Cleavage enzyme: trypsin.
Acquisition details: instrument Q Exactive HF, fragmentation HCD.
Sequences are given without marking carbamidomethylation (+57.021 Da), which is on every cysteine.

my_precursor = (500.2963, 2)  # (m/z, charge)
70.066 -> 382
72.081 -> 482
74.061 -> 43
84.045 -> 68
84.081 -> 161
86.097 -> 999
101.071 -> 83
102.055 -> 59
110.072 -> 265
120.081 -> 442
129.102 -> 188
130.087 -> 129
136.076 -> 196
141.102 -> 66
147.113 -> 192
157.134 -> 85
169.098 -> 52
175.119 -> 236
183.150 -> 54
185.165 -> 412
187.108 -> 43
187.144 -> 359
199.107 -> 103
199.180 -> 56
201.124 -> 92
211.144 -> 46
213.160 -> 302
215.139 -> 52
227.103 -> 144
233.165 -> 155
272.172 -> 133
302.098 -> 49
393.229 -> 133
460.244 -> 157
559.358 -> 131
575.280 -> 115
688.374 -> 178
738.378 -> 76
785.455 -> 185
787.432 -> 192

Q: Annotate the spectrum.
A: [(86.097, "imm. L/I"), (72.081, "imm. V"), (185.165, "a2+"), (213.160, "b2+"), (175.119, "y1+"), (787.432, "y7+"), (575.280, "y5+"), (84.045, "imm. E-H2O"), (102.055, "imm. E")]

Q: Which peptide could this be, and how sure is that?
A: VLVIDGVER - 99%

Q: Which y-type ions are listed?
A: y1, y5 and y7.